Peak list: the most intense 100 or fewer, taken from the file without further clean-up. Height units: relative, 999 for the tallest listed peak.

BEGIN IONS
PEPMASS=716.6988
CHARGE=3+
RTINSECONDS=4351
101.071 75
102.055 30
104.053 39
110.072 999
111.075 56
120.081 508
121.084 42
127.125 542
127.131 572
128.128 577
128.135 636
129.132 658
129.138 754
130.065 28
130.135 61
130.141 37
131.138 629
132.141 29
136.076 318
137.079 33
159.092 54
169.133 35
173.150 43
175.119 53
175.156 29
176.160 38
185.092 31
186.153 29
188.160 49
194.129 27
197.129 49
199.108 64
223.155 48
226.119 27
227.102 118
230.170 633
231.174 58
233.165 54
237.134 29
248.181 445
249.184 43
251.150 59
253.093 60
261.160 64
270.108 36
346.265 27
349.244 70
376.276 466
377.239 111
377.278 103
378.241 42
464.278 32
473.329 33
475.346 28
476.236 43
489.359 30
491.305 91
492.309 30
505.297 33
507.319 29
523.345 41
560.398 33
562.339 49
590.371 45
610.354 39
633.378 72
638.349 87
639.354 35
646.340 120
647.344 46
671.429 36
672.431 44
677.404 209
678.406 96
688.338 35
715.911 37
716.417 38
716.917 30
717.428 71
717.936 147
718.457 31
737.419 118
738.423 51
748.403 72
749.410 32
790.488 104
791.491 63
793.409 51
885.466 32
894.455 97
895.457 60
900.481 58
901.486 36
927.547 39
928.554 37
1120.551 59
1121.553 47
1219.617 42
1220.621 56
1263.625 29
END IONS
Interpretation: [TMT6plex]-GFGFVYFTDHDAADK[TMT6plex] (near certain, 99%)
PTMs: a TMT 6/10/11-plex tag on the N-terminus and a TMT 6/10/11-plex tag on K15
Monoisotopic mass: 2147.0730 Da
Matched intensity: 69%
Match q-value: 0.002
Species: Oreochromis niloticus
Observed mass: 2147.075 Da
Identified fragments: y1 376.28, y2 491.31, y3 562.34, y4 633.38, y5 748.40, y6 885.47, b4 638.35, b5 737.42, b6 900.48, b9 1263.63, a4 610.35, internal-DH 253.09, H immonium 110.07, F immonium 120.08, Y immonium 136.08, cleaved tag 230.17, reporter ion 127.13, reporter ion 127.13, reporter ion 128.13, reporter ion 128.14, reporter ion 129.13, reporter ion 129.14, reporter ion 130.14, reporter ion 130.14, reporter ion 131.14, H immonium iso1 111.08, F immonium iso1 121.08, reporter ion iso1 132.14, Y immonium iso1 137.08, cleaved tag iso1 231.17, y1 iso1 377.28, y2 iso1 492.31, b4 iso1 639.35, b5 iso1 738.42, y5 iso1 749.41, b6 iso1 901.49

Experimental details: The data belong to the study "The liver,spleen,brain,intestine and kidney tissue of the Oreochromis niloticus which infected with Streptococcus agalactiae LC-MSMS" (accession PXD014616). The specimen is from Oreochromis niloticus niloticus. Experimental condition: fraction: 10. Enzyme: trypsin. The fragmentation method was HCD, and the measurements were made on Q Exactive.